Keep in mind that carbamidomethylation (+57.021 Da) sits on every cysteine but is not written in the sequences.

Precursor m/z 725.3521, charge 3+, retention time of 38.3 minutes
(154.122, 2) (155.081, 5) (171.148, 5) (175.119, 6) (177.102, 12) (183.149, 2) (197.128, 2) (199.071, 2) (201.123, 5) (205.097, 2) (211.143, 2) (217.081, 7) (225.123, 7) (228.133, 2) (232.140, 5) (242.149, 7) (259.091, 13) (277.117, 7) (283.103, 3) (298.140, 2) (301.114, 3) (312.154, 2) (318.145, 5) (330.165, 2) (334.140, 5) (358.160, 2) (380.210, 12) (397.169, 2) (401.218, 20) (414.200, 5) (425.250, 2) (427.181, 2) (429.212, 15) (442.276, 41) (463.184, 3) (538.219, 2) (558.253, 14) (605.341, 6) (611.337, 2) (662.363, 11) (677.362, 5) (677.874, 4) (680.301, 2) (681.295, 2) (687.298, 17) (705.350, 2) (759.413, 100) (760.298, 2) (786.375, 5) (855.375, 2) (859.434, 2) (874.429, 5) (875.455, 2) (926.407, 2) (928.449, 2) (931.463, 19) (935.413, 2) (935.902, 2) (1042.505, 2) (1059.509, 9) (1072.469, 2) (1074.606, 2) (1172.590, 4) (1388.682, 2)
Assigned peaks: 175.12 -> y1 +R, 232.14 -> y2 +G, 442.28 -> y4 +PL, 605.34 -> y5 +Y, 662.36 -> y6 +G, 759.41 -> y7 +P, 380.21 -> y7^2, 931.46 -> y9 +GD, 1059.51 -> y10 +Q, 1172.59 -> y11 +L, 1388.68 -> y13 +SE, 225.12 -> b2 +[Gln->pyro-Glu]-QL, 429.21 -> b4 +GF, 558.25 -> b5 +E, 687.30 -> b6 +E, 786.38 -> b7 +V, 425.25 -> y4-NH3, 1042.51 -> y10-NH3, 197.13 -> a2, 401.22 -> a4, 155.08 -> int(PG), 177.10 -> int(GF-CO), 183.15 -> int(PL-CO), 199.07 -> int(SE-H2O), 205.10 -> int(GF), 211.14 -> int(PL), 217.08 -> int(SE), 242.15 -> int(LQ), 259.09 -> int(EE), 277.12 -> int(FE), 301.11 -> int(QGD), 312.15 -> int(SEL-H2O), 318.15 -> int(PGY), 330.17 -> int(SEL), 334.14 -> int(GFE), 358.16 -> int(EEV), 414.20 -> int(LQGD), 463.18 -> int(GFEE)
Call: [Gln->pyro-Glu]-QLGFEEVSELQGDPGYPLGR [almost certain, 99%]
Monoisotopic mass: 2173.0328 Da; Precursor error: +0.8 ppm; Share of listed intensity explained: 86%; Source protein: Integrin alpha-L (ITGAL, P20701); Residues: 501-520

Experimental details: Sample species: Homo sapiens. The sample: material: extracellular vesicles from monocyte-derived macrophages. Enzyme used for proteolysis: trypsin. The method of fragmentation was HCD.